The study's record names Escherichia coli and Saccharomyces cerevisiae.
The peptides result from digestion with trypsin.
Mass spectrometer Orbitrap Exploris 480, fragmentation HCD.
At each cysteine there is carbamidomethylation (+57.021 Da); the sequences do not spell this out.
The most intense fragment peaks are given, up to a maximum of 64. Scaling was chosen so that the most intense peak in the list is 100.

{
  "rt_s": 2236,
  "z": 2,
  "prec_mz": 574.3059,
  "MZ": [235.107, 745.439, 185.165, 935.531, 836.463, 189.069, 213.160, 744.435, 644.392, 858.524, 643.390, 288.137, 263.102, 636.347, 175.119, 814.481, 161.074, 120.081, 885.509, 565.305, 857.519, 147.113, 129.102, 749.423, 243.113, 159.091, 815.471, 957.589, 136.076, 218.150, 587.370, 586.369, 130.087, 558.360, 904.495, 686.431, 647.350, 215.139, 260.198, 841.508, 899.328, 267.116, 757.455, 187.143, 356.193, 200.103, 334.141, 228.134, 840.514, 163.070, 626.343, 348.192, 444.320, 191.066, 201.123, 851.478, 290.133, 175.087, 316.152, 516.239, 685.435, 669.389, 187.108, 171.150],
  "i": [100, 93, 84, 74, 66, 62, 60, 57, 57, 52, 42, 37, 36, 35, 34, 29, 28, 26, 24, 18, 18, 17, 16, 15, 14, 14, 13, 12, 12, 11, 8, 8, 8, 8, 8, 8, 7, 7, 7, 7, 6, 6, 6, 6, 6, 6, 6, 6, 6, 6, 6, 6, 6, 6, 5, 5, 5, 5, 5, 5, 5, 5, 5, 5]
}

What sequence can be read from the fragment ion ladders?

Taking the precursor at m/z 574.3059 with its charge of 2+, we get a neutral mass of 1146.597 Da.

y series (read from the C-terminus; start 19.018, water plus a proton):
y1 147.113: +128.095 = K
y2 218.150: +71.037 = A
y4 444.320: +226.170 = maybe L/I + L/I
y5 558.360: +114.040 = N
y6 686.431: +128.071 = Q
y7 757.455: +71.024 = A
y8 814.481: +57.026 = G
y9 885.509: +71.028 = A
Remaining mass between the last y ion and MH+: 262.10 = a gap (could be D + F, or M + M, in either order)

The b series is read from the N-terminus and starts from a proton (1.007):
b2 263.102: +262.095 = a gap (could be D + F, or M + M, in either order)
b3 334.141: +71.039 = A

Putting the steps together: {262.095}AGAQN{226.170}AK. This is not a full sequence.

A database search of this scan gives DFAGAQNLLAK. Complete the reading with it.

DF accounts for the 262.095 gap (calc. 262.095).
LL accounts for the 226.170 gap (calc. 226.168).
Its calculated mass is 1146.603 Da, and the precursor gives 1146.597.

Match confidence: 90%
Assignments: 147.11 y1 +K; 218.15 y2 +A; 444.32 y4 +LL; 558.36 y5 +N; 686.43 y6 +Q; 757.46 y7 +A; 814.48 y8 +G; 885.51 y9 +A; 263.10 b2 +DF; 334.14 b3 +A; 129.10 y1-H2O; 130.09 y1-NH3; 201.12 y2-NH3; 669.39 y6-NH3; 235.11 a2; 565.31 precursor-H2O++; 200.10 internal-AGA; 356.19 internal-QNL; 120.08 imm. F
Likely interfering peptide: GMVLTGGGALLR (2+, m/z 572.83): 175.12 y1; 189.07 b2; 288.14 b3; 586.37 y6; 643.39 y7; 744.44 y8; 857.52 y9